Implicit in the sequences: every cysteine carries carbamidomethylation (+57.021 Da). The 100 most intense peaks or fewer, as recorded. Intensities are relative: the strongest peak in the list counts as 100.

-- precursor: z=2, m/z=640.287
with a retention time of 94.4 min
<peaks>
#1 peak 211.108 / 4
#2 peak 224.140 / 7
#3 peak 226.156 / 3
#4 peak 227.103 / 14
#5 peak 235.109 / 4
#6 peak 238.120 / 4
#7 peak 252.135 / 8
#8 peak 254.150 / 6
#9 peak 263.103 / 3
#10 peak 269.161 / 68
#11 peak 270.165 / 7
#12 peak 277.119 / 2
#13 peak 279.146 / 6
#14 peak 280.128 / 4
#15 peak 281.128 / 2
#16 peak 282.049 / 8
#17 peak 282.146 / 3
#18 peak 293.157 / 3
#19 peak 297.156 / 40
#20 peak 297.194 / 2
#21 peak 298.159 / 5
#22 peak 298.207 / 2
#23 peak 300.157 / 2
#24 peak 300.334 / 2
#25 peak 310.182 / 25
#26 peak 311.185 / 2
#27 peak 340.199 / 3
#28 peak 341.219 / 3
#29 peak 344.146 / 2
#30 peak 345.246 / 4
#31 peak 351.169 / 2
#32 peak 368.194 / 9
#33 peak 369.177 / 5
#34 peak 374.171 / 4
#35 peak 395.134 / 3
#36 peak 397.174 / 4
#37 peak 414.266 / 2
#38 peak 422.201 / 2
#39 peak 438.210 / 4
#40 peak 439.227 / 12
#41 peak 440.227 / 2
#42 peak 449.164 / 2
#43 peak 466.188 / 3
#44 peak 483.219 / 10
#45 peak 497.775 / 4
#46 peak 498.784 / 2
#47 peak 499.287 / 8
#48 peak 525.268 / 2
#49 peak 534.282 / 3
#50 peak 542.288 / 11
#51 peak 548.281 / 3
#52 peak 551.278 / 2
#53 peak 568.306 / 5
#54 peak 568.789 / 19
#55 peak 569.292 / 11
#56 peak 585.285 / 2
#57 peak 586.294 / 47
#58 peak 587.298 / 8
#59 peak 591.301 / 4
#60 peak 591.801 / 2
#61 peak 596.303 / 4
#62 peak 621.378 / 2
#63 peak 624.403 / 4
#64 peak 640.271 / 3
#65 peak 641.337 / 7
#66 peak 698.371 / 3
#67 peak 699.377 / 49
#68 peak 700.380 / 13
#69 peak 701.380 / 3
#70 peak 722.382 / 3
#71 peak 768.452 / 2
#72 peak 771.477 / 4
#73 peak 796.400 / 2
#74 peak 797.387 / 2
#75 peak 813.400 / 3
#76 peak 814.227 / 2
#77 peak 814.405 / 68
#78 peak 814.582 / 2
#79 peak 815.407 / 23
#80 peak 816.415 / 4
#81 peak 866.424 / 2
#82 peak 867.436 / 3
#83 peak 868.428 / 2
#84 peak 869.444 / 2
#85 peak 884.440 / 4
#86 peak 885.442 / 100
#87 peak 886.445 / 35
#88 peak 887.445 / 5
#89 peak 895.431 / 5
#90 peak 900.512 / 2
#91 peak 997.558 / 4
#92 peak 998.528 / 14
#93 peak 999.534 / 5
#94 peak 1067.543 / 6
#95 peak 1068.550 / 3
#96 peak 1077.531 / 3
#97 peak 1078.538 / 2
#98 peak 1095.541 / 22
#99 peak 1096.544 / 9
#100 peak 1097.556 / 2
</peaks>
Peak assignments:
- 277.119: internal FE
- 282.049: b2
- 293.157: y2-17
- 297.156: b3-98
- 298.159: b3-98 M+1
- 300.157: internal LAD
- 310.182: y2
- 311.185: y2 M+1
- 368.194: b4-98
- 395.134: b3
- 422.201: y3-17
- 439.227: y3
- 440.227: y3 M+1
- 483.219: b5-98
- 534.282: y9-98^2
- 586.294: y4
- 587.298: y4 M+1
- 591.301: parent-98^2
- 591.801: parent-98^2 M+1
- 596.303: b6-98
- 699.377: y5
- 700.380: y5 M+1
- 701.380: y5 M+2
- 796.400: y6-18
- 814.405: y6
- 815.407: y6 M+1
- 816.415: y6 M+2
- 867.436: y7-18
- 885.442: y7
- 886.445: y7 M+1
- 887.445: y7 M+2
- 998.528: y8
- 999.534: y8 M+1
- 1067.543: y9-98
- 1068.550: y9-98 M+1
Peptide: NS[+79.9663]LADIFEER[+6.0201]
Conf.: high, 99%
Runners-up: none close
Share of listed intensity explained: 60% | Cleavages seen: 7 of 9 | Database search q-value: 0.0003 | From protein: Microtubule-actin cross-linking factor 1, isoforms 6/7 (MACF1, O94854) | Location: 355-364 | Protein's organism: Homo sapiens | Stretches of unproven order: N1-S2, E9-R10

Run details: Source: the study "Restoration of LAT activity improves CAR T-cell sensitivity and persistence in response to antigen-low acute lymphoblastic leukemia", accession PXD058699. Sample source (organism): Homo sapiens. Recorded for this sample: strain: Jurkat (CD22BBz CAR clone) co-incubated with NALM6; material: cells; time: 15 min co-incubation; extract: phosphopeptides (TiO2 and Fe-NTA enrichment); fraction: high pH fraction 6. The digestion used trypsin. Precursors were fragmented using HCD; instrument: Q Exactive HF-X.